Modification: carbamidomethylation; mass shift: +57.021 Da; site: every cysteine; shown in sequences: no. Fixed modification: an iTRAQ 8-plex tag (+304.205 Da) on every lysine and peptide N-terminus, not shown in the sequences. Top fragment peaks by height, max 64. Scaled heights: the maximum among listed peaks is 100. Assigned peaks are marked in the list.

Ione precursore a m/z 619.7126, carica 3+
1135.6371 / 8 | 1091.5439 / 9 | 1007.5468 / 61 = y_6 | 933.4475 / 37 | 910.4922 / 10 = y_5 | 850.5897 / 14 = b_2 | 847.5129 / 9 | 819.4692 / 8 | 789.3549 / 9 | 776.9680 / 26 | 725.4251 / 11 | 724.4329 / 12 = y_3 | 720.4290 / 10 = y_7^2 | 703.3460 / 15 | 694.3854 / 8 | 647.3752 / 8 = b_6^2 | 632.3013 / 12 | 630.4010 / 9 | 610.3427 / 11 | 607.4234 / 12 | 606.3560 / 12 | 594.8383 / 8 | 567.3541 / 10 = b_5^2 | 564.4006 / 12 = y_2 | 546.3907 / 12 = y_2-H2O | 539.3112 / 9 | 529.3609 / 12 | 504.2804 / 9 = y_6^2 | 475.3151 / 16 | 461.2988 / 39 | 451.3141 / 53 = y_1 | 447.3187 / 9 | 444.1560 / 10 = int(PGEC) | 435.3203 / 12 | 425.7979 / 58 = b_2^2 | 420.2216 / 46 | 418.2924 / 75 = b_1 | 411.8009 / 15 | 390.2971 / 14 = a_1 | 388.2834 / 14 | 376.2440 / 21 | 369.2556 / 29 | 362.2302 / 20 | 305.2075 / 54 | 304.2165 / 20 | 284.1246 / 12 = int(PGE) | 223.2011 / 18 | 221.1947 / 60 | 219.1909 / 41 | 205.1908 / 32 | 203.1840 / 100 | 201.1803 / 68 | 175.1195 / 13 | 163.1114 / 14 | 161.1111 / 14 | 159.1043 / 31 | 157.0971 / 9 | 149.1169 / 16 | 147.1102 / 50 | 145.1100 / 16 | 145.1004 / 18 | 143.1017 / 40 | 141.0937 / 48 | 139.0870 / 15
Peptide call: LKPGECLK
Reliability: 0.98
Not ruled out: nothing close
Modified residues: only the fixed ones
Error: -8.7 ppm
Matched intensity: 25%
Cleavages seen: 6 of 7

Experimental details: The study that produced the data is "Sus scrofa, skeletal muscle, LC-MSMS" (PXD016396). This one is from Sus scrofa domesticus. Weaned piglets were fed a control diet (1.31% lysine), a lysine-deficient diet (0.83%), or a lysine-deficient diet followed by rescue with the control level, to test whether satellite cells and the mTORC1 pathway mediate lysine-driven muscle growth. Longissimus dorsi muscle from day 28 was analysed by 8-plex iTRAQ proteomics, with the three diet groups multiplexed in each run. Sample conditions: run type: fraction series; strain: Duroc x Landrace x Large White crossbred; material: longissimus dorsi skeletal muscle; multiplexed diets: control (1.31% lysine), lysine deficiency (0.83% lysine), lysine rescue, pooled reference; fraction: 14. Proteolysis: trypsin. The fragmentation method was HCD, and the measurements were made on Orbitrap Fusion.